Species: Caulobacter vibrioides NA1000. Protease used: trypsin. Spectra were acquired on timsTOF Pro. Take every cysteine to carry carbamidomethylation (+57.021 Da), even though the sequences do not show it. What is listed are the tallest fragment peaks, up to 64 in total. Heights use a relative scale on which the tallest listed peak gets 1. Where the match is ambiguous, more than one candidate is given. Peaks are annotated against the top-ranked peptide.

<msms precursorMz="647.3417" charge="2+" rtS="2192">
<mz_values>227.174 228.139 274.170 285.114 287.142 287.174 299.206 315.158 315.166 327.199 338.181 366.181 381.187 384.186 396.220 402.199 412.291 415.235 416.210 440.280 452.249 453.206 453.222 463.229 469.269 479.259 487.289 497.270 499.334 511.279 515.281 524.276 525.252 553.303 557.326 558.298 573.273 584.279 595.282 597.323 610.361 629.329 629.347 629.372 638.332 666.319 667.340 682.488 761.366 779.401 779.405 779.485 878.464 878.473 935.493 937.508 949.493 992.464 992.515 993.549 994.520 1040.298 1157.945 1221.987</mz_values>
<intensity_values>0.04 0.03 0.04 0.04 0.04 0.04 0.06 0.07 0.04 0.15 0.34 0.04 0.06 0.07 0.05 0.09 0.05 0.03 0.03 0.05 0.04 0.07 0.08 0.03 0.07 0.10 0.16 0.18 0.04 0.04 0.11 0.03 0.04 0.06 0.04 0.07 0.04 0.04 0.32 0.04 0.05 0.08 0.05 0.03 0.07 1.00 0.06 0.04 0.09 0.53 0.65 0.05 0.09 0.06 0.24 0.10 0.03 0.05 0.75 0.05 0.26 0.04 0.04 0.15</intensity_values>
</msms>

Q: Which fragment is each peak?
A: 338.181 y2 +YR, 453.206 y3 +D, 595.282 y5 +AA, 666.319 y6 +A, 779.405 y7 +L, 878.473 y8 +V, 935.493 y9 +G, 992.515 y10 +G, 553.303 y11++ +I, 416.210 b5, 515.281 b6 +V, 497.270 b6-H2O, 610.361 b7-H2O, 487.289 a6, 638.332 parent-H2O++, 315.166 int. SIGG, 327.199 int. IGGV

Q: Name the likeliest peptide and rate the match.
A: TSIGGVLAAADYR
Assignment confidence: 0.99
Other candidates: nothing close

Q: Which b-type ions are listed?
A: b5 and b6.

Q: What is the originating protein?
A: ThiJ/PfpI family (CCNA_02264, A0A0H3C9E3), residues 43 to 55.

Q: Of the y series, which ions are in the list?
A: y2, y3, y5, y6, y7, y8, y9, y10 and y11.